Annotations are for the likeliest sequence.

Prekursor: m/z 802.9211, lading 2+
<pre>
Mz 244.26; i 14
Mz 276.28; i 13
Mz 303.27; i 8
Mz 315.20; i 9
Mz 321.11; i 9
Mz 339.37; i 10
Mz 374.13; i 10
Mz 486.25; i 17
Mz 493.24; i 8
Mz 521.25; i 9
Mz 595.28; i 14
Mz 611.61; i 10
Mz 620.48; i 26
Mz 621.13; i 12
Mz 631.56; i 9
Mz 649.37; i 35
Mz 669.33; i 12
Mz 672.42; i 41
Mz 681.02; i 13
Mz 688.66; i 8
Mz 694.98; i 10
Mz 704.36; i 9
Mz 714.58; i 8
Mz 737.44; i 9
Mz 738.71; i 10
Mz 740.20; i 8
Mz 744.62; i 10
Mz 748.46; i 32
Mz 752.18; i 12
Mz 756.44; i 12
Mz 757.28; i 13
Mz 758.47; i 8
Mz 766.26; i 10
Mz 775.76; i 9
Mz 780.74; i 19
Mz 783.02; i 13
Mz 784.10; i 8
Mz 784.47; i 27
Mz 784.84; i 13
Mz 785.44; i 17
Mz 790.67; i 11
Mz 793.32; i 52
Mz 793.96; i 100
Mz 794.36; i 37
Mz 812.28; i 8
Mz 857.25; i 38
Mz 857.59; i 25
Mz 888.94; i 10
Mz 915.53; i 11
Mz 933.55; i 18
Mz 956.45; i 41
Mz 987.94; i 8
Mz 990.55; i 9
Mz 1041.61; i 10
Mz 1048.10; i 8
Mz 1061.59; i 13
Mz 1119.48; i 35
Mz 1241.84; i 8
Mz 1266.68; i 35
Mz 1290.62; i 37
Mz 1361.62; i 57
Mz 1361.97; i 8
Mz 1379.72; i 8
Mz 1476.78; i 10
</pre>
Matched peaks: 244.26 = y2 +PK, 315.20 = y3 +A, 672.42 = y7, 857.25 = y9 +GQ, 956.45 = y10 +V, 1119.48 = y11 +Y, 1266.68 = y12 +F, 1379.72 = y13 +I, 1476.78 = y14 +P, 339.37 = b3 +KPI, 486.25 = b4 +F, 649.37 = b5 +Y, 748.46 = b6 +V, 933.55 = b8 +GQ, 990.55 = b9 +G, 1061.59 = b10 +A, 1290.62 = b12 +ND, 1361.62 = b13 +A, 321.11 = b3-18, 631.56 = b5-18, 915.53 = b8-18, 793.96 = prec-18^2+
First choice: KPIFYVGQGANDAPK
Est. probability: 0.99
Other candidates: none
Modifications: none | Formula: C74H113N19O21 | Theoretical neutral mass: 1603.8358 Da | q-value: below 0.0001 | Species: Prymnesium parvum

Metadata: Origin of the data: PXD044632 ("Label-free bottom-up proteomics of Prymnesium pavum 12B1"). organism=Prymnesium parvum. Sample conditions: strain: 12B1; material: lyophilized cell pellet; extract: tryptic peptides (urea/SDS lysate). Enzyme: trypsin. Run on Orbitrap Fusion, fragmented with CID. MS2 resolution: low (0.5 m/z tolerance).